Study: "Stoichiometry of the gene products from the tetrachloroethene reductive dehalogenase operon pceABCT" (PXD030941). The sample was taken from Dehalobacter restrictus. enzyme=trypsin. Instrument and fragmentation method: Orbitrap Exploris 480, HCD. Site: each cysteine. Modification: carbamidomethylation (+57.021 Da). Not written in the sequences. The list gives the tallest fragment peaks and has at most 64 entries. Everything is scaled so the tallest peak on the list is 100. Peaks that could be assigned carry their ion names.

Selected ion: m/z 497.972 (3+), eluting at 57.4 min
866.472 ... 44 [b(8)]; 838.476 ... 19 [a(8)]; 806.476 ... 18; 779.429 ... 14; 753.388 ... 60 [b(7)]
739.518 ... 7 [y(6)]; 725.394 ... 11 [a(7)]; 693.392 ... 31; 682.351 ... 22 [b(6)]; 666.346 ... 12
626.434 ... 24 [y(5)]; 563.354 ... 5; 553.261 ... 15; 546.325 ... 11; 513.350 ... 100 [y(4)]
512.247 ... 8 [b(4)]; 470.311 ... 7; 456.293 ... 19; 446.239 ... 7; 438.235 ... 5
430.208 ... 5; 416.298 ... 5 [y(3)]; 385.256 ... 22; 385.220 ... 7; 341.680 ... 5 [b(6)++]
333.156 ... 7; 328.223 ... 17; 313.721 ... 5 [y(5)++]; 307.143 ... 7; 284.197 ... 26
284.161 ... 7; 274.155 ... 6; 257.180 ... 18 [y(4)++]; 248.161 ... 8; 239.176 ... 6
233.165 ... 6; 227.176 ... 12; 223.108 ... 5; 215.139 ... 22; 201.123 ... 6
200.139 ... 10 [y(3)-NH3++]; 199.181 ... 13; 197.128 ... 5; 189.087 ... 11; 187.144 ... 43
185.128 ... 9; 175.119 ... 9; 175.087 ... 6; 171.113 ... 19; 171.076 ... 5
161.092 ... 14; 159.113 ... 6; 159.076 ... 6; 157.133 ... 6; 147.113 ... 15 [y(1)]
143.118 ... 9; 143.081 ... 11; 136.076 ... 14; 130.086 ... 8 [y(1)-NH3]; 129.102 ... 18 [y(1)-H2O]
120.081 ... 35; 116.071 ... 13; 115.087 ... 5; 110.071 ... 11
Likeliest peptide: ERPELGALLPIRK [very strong, 98%]
Modified residues: none
Elemental formula: C67H118N20O18
Theoretical neutral mass: 1490.8933 Da
Intensity explained: 40%
Source protein: 3-isopropylmalate dehydrogenase (leuB, A0A857DKW9)